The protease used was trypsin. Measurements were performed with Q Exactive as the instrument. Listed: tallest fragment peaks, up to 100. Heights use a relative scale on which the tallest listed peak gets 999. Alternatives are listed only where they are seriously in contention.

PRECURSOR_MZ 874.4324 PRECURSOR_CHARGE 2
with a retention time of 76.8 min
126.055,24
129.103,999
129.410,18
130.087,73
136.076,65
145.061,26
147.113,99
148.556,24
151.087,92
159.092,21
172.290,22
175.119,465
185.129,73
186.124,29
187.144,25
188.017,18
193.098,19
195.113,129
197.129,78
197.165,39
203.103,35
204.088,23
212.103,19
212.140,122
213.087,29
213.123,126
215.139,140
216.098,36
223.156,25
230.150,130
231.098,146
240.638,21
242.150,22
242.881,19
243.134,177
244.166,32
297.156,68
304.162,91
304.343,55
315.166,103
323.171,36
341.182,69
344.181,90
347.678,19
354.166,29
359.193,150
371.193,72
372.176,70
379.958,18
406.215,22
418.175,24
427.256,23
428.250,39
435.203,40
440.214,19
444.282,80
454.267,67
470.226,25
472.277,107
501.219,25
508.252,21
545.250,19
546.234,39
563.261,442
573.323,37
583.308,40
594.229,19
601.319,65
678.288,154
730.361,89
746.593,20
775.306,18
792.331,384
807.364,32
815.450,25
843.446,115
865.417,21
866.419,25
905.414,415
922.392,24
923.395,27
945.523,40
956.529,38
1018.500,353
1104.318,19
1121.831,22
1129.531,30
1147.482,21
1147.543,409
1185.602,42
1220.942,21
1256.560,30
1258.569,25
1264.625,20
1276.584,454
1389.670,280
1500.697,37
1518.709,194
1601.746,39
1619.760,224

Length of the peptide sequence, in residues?
14 residues.

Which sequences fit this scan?
KTELEELLNDQMER, 99%

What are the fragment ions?
175.119: y1, 304.162: y2, 435.203: y3, 563.261: y4, 678.288: y5, 792.331: y6, 905.414: y7, 1018.500: y8, 1147.543: y9, 1276.584: y10, 1389.670: y11, 1518.709: y12, 1619.760: y13, 230.150: b2, 359.193: b3, 472.277: b4, 601.319: b5, 730.361: b6, 843.446: b7, 956.529: b8, 1185.602: b10, 418.175: y3-NH3, 545.250: y4-H2O, 546.234: y4-NH3, 775.306: y6-NH3, 1129.531: y9-H2O, 1258.569: y10-H2O, 1500.697: y12-H2O, 1601.746: y13-H2O, 212.140: b2-H2O, 213.123: b2-NH3, 341.182: b3-H2O, 454.267: b4-H2O, 583.308: b5-H2O, 444.282: a4, 573.323: a5, 815.450: a7, 865.417: precursor-H2O++, 203.103: TE-CO internal, 213.087: TE-H2O internal, 215.139: EL-CO internal, 231.098: TE internal, 243.134: EL internal, 344.181: TEL internal, 354.166: ELE-H2O internal, 372.176: ELE internal, 501.219: ELEE internal

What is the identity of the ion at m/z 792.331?
That peak, m/z 792.331, is y6: the last 6 residues (NDQMER), charge 1+.